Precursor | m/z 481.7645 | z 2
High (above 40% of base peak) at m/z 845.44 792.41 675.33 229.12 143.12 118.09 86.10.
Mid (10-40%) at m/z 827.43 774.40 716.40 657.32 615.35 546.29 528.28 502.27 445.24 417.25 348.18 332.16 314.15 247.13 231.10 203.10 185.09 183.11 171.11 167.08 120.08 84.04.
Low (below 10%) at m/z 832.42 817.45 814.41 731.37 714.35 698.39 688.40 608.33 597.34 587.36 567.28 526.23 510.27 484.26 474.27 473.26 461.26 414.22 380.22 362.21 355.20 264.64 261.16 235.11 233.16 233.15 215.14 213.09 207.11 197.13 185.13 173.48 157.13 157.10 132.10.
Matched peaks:
792.41 y7
143.12 a2
118.09 y1
86.10 immonium L/I
675.33 internal PSFLTE
845.44 b8
229.12 y2-H2O
615.35 b6
774.40 y7-H2O
120.08 immonium F
348.18 y3
314.15 internal PSF-H2O
203.10 internal TE-CO
171.11 b2
332.16 internal PSF
827.43 b8-H2O
167.08 internal PS-H2O
445.24 internal LPSF
231.10 internal TE
185.09 internal PS
716.40 b7
84.04 immonium E-H2O
247.13 y2
546.29 internal PSFLT
502.27 b5
817.45 a8
484.26 b5-H2O
587.36 a6
157.10 internal PS-CO
461.26 y4
207.11 internal SF-CO
698.39 b7-H2O
688.40 a7
235.11 internal SF
233.16 internal FL-CO
608.33 y5
261.16 internal FL
474.27 a5
213.09 internal TE-H2O
197.13 internal LT-H2O
597.34 b6-H2O
215.14 internal LT
362.21 internal FLT
355.20 b4
Putative peptide: GLPSFLTEV (99%)
Modified residues: none | Calculated mass: 961.5120 Da | Error: +2.5 ppm | Cleavages seen: 6 of 8 | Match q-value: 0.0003 | Protein: MutS protein homolog 5 (MSH5, O43196) | Observed mass: 961.514 Da

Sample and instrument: This one is from Homo sapiens. The sample: run type: fraction series; strain: SK-N-MC expressing HLA-A*02:01; material: cells; health: Ewing sarcoma; treatment: untreated; extract: HLA class I peptides (bb7.2 immunoprecipitation); fraction: 6. No enzymatic digestion preceded the measurement of these peptides. Run on Orbitrap Fusion.